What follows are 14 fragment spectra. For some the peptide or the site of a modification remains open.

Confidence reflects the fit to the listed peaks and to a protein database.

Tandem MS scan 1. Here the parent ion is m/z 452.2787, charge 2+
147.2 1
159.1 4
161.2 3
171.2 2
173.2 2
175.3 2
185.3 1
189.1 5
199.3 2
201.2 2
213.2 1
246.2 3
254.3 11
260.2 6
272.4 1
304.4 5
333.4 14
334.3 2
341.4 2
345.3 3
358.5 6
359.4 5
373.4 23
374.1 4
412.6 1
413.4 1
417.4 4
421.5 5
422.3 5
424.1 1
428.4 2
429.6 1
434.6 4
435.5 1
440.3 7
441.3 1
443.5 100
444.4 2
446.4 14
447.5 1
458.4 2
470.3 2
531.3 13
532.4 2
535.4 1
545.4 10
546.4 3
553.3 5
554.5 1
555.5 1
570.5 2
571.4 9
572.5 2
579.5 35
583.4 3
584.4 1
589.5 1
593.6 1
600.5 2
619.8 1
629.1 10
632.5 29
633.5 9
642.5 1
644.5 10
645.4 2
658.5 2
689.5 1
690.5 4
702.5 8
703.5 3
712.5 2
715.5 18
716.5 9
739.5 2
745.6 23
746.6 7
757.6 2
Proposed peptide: GTLSVISVK
Conf.: almost certain
Molecular formula: C40H74N10O13
Fragment ions: y2 (246.2), y3 (333.4), y4 (446.4), y5 (545.4), y6 (632.5), y7 (745.6), y7^2+ (373.4), b2 (159.1), b5 (458.4), b6 (571.4), b7 (658.5), b3-18 (254.3), b5-18 (440.3), b6-18 (553.3), b8-18 (739.5), parent-18^2+ (443.5), b5-18 isotope (441.3), y4 isotope (447.5), y5 isotope (546.4), b6-18 isotope (554.5), b6 isotope (572.5), y6 isotope (633.5), y7 isotope (746.6)

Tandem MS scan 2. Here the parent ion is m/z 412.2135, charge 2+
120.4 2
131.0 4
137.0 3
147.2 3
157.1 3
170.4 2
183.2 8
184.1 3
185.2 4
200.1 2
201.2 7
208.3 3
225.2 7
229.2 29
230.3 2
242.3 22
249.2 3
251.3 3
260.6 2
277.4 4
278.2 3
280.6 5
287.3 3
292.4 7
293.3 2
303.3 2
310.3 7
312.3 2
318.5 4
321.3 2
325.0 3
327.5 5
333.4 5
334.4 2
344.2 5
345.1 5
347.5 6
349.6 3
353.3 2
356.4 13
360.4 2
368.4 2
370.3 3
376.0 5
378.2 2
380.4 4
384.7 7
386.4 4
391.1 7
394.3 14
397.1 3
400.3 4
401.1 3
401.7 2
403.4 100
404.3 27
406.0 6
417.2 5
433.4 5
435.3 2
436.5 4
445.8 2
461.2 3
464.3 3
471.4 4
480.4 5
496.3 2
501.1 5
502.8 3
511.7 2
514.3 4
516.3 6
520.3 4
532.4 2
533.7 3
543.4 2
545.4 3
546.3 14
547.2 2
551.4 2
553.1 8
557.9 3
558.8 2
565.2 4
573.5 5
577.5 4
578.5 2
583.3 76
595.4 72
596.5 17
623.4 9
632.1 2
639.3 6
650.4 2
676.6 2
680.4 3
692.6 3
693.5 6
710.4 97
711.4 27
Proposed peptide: IDDAVYK
Conf.: about even
Fragment ions: y1 (147.2), y2 (310.3), y4 (480.4), y5 (595.4), y6 (710.4), b2 (229.2), b3 (344.2), b5 (514.3), a2 (201.2), parent-18^2+ (403.4), y5 isotope (596.5), y6 isotope (711.4)

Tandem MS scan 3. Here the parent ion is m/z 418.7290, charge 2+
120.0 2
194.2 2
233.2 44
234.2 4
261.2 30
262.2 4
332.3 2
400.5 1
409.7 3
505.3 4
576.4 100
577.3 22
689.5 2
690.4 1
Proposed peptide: FIAEQTK
Conf.: highly likely
Molecular formula: C38H61N9O12
Fragment ions: y4 (505.3), y5 (576.4), y6 (689.5), b2 (261.2), b3 (332.3), b6 (690.4), a2 (233.2), parent-18^2+ (409.7), y5 isotope (577.3)

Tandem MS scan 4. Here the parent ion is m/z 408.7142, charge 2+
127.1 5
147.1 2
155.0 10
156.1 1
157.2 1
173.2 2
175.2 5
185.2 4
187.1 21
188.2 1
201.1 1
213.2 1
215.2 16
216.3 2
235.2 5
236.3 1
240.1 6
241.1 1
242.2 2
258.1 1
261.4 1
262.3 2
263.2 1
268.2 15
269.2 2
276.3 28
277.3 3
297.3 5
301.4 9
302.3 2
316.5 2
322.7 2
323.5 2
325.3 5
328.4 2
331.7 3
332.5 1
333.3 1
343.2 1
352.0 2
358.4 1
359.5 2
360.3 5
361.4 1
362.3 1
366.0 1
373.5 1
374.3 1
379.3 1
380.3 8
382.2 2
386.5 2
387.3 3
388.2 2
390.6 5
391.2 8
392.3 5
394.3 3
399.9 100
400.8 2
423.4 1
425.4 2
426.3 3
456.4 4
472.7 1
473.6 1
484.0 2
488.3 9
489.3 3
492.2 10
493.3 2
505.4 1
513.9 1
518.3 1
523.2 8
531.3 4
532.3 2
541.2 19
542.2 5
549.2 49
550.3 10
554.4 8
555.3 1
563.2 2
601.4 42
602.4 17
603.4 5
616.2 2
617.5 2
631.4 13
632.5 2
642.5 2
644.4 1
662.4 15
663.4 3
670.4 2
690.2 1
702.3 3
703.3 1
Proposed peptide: unknown

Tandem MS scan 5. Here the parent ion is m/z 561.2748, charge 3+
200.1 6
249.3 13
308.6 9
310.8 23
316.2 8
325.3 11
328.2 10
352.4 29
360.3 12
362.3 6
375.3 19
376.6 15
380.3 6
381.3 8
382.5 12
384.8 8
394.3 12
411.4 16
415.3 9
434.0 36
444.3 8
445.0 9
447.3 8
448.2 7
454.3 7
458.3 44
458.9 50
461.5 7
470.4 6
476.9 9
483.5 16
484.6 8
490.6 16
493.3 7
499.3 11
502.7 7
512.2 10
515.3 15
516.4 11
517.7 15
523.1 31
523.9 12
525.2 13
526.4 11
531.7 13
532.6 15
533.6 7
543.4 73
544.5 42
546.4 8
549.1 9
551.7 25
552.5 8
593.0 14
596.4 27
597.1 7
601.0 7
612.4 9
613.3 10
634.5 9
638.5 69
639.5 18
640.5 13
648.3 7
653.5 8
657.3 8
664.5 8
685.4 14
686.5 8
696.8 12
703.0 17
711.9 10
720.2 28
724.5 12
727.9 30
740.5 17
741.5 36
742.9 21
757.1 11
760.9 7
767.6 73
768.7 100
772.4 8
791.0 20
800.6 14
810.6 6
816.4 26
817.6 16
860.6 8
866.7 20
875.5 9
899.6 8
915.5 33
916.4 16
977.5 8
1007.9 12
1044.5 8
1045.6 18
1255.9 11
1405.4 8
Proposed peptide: not identified

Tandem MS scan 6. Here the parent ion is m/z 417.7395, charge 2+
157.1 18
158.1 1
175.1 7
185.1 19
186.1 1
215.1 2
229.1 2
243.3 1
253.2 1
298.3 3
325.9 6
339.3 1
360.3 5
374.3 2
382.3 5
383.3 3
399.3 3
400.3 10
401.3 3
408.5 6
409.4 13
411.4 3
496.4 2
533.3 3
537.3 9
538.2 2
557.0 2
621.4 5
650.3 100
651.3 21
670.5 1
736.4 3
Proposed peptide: unidentified

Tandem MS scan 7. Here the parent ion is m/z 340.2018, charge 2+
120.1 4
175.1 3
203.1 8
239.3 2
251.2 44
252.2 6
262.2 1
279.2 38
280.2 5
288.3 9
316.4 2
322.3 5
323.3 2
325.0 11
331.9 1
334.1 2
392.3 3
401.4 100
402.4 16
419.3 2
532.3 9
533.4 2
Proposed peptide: no confident match

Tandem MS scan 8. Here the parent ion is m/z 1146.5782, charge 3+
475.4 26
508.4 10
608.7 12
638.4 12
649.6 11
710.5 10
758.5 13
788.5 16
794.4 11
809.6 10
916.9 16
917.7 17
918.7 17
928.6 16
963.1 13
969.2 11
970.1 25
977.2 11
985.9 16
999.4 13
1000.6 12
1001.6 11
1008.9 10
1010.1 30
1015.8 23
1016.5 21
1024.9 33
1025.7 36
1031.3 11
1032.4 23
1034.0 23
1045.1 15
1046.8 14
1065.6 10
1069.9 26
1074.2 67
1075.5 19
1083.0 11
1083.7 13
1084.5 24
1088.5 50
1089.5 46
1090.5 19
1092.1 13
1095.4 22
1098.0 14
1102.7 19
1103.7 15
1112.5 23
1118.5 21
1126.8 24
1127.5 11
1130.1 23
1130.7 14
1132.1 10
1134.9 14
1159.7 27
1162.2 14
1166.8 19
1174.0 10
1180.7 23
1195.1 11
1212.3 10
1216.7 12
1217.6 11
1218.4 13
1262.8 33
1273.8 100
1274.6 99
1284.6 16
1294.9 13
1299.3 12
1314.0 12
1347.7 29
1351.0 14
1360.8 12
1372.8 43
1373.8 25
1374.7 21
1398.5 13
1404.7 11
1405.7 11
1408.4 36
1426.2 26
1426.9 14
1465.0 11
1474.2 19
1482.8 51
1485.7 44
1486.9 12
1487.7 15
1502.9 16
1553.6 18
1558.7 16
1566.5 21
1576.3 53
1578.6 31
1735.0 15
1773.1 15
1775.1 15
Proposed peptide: TTLHGLGGNDTLIGGTTDDILVGGAGNDTLIGEGGR
Conf.: highly likely
Molecular formula: C143H237N43O55
Fragment ions: y5 (475.4), y9 (917.7), y11 (1088.5), y12 (1159.7), y13 (1216.7), y14 (1273.8), y15 (1372.8), y16 (1485.7), y21^2+ (1016.5), y30^2+ (1408.4), y31^2+ (1465.0), b12 (1180.7), b20^2+ (977.2), b21^2+ (1034.0), b22-18^2+ (1074.2), y13 isotope (1217.6), y14 isotope (1274.6), y15 isotope (1373.8)

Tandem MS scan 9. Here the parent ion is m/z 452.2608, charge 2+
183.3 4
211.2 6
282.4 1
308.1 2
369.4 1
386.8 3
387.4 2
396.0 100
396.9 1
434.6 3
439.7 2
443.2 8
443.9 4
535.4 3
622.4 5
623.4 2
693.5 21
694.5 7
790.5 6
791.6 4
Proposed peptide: LPASSSTIK
Conf.: highly likely
Molecular formula: C39H70N10O14
Fragment ions: y5 (535.4), y6 (622.4), y7 (693.5), y8 (790.5), y8^2+ (396.0), b2 (211.2), y8-18^2+ (386.8), a2 (183.3), parent-18^2+ (443.2), y6 isotope (623.4), y7 isotope (694.5), y8 isotope (791.6)

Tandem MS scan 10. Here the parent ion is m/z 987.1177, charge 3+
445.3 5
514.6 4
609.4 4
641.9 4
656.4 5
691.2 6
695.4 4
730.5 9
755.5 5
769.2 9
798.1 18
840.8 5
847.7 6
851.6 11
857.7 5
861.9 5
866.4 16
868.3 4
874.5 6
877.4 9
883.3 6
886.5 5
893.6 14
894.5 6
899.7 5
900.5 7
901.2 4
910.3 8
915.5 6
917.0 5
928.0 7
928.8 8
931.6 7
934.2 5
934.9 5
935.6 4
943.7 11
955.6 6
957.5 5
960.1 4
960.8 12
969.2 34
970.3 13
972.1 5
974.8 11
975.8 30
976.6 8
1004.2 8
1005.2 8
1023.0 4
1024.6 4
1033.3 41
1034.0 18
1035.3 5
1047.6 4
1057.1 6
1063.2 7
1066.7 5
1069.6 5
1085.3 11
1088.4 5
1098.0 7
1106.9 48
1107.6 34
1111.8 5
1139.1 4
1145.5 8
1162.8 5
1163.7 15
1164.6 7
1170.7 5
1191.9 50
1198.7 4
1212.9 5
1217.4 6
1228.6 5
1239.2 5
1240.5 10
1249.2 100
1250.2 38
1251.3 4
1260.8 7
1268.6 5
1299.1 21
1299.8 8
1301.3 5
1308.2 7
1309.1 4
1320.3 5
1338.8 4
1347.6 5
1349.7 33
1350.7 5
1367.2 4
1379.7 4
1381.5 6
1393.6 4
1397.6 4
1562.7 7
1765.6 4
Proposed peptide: unassigned

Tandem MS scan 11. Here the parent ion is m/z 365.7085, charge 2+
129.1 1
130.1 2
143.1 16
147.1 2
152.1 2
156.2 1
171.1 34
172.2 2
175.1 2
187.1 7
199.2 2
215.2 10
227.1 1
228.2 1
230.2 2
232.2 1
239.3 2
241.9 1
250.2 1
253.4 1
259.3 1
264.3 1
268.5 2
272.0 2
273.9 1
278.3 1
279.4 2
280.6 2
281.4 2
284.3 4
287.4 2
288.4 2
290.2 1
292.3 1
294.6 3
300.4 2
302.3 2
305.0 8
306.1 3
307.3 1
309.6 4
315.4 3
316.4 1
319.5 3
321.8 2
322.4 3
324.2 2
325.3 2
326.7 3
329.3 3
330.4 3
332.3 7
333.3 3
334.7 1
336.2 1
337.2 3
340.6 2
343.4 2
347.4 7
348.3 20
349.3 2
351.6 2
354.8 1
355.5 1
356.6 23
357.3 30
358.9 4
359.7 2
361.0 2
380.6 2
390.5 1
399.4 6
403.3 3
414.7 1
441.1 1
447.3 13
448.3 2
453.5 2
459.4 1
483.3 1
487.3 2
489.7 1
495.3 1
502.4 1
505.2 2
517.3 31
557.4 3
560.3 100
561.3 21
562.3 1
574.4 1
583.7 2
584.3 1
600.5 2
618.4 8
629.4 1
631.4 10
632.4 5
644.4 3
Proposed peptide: VALDANK
Conf.: about even
Fragment ions: y1 (147.1), y3 (332.3), y4 (447.3), y5 (560.3), y6 (631.4), b2 (171.1), b3 (284.3), b4 (399.4), y4-18^2+ (215.2), a2 (143.1), parent-18^2+ (356.6), y4 isotope (448.3), y5 isotope (561.3), y6 isotope (632.4)

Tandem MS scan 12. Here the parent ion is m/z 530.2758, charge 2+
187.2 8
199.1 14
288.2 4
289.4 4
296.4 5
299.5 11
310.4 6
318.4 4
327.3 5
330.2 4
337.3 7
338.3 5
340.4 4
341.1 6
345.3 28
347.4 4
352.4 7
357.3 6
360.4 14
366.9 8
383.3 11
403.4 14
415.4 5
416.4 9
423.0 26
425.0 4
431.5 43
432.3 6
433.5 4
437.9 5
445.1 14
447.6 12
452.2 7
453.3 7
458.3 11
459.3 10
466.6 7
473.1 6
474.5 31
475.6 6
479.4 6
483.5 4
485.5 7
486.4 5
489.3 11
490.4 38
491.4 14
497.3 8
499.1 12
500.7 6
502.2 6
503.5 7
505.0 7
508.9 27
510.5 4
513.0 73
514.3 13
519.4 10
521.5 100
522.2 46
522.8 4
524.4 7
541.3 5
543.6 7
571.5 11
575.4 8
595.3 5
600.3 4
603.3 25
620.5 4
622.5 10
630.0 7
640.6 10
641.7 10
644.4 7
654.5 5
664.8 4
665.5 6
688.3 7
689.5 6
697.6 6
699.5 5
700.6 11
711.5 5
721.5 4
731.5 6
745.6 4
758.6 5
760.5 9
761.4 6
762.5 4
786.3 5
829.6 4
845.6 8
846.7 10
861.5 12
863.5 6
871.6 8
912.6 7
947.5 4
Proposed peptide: no confident match

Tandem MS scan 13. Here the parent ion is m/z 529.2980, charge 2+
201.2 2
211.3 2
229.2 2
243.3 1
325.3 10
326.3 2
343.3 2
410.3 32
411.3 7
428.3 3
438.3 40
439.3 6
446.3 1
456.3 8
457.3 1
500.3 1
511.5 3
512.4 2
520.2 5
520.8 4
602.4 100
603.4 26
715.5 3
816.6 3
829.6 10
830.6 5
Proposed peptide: EVNIPASSLK
Conf.: highly likely
Molecular formula: C46H80N12O16
Fragment ions: y6 (602.4), y7 (715.5), y8 (829.6), b2 (229.2), b3 (343.3), b4 (456.3), b3-18 (325.3), b4-18 (438.3), a2 (201.2), a4 (428.3), b4 isotope (457.3), y6 isotope (603.4), y8 isotope (830.6)

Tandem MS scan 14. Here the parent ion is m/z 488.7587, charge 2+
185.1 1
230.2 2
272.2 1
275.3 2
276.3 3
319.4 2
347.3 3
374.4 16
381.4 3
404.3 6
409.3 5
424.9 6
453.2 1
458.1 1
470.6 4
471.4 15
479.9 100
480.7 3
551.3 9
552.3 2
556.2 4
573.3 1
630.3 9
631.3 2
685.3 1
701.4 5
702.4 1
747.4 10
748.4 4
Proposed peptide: QTPVFEQK
Conf.: highly likely
Molecular formula: C44H69N11O14
Fragment ions: y3 (404.3), y4 (551.3), y4^2+ (276.3), y6 (747.4), y6^2+ (374.4), y7^2+ (424.9), b2 (230.2), b5 (573.3), b4-17 (409.3), b5-17 (556.2), parent-18^2+ (479.9), y4 isotope (552.3), y6 isotope (748.4)

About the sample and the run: Organisms in this study: Bathymodiolus thermophilus and Bathymodiolus azoricus. The sample: material: gill tissue. Cleaved with trypsin. MS2 resolution: low (0.5 m/z tolerance).